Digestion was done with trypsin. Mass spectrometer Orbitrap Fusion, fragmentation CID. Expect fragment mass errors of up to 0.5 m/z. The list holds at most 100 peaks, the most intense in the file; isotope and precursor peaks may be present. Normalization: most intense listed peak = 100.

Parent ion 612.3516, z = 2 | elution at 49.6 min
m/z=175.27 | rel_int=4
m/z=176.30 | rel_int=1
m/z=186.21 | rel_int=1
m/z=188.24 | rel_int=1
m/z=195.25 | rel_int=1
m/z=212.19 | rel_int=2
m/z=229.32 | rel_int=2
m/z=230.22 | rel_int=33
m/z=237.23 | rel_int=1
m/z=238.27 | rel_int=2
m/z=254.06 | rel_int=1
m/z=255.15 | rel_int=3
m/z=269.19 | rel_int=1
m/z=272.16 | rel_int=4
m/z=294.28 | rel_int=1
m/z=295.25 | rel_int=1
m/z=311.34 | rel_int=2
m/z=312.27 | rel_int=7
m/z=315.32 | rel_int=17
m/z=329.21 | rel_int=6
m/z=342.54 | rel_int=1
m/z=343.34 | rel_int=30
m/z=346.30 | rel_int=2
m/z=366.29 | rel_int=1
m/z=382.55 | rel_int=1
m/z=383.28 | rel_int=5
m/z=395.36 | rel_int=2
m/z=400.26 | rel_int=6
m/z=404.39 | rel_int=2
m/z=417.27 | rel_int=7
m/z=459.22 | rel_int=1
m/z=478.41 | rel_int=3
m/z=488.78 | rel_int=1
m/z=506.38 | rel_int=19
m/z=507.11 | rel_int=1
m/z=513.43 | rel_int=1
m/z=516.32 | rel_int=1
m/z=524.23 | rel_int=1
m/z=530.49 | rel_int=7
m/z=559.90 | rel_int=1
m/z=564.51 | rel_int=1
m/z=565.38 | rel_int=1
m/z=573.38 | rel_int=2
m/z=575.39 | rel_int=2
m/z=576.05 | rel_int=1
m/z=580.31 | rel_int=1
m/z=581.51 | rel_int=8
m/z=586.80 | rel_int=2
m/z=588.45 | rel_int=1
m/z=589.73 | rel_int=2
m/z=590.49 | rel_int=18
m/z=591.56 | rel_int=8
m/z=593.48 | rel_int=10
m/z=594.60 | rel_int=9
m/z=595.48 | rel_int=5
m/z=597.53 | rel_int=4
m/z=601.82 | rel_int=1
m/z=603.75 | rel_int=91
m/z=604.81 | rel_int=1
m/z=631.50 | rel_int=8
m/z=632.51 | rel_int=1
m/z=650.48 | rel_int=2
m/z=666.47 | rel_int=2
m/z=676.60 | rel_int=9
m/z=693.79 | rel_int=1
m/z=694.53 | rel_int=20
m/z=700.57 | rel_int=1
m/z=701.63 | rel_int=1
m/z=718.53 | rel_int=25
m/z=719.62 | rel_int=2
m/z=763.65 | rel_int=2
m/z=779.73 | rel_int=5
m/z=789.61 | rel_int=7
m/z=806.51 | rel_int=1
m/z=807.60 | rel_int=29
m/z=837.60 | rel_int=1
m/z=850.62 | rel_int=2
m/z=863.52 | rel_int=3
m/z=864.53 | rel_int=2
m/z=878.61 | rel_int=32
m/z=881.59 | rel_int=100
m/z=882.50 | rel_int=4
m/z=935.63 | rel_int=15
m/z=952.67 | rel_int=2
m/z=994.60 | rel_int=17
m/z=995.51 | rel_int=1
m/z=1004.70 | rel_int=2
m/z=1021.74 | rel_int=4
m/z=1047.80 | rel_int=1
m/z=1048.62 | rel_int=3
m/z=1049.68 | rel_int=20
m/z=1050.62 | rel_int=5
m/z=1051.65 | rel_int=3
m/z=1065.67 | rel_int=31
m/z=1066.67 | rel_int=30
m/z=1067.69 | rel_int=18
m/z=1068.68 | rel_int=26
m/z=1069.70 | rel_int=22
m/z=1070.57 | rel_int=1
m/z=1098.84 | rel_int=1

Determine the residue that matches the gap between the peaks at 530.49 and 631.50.
The match is threonine (T): gap 101.01, residue mass 101.05.

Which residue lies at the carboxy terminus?
It is arginine (R).

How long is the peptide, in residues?
The peptide has 9 residues.

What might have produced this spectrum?
[+229.1629]-IYSTLAGNR
How sure: 99%

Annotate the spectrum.
175.27 y1
272.16 y2-NH3
315.32 a1
329.21 y3-NH3
343.34 b1
346.30 y3
400.26 y4-NH3
417.27 y4
478.41 a2
506.38 b2
530.49 y5
575.39 b3-H2O
593.48 b3
603.75 precursor-H2O++
631.50 y6
632.51 y6 isotope
676.60 b4-H2O
694.53 b4
718.53 y7
719.62 y7 isotope
789.61 b5-H2O
807.60 b5
863.52 y8-H2O
878.61 b6
881.59 y8
882.50 y8 isotope
935.63 b7
1021.74 a8
1049.68 b8
1050.62 b8 isotope

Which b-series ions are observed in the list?
b1, b2, b3, b4, b5, b6, b7 and b8.

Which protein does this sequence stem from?
Electrogenic aspartate/glutamate antiporter SLC25A13, mitochondrial (Slc25a13, Q9QXX4), residues 236 to 244.

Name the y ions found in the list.
y1, y3, y4, y5, y6, y7 and y8.

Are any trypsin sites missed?
None present.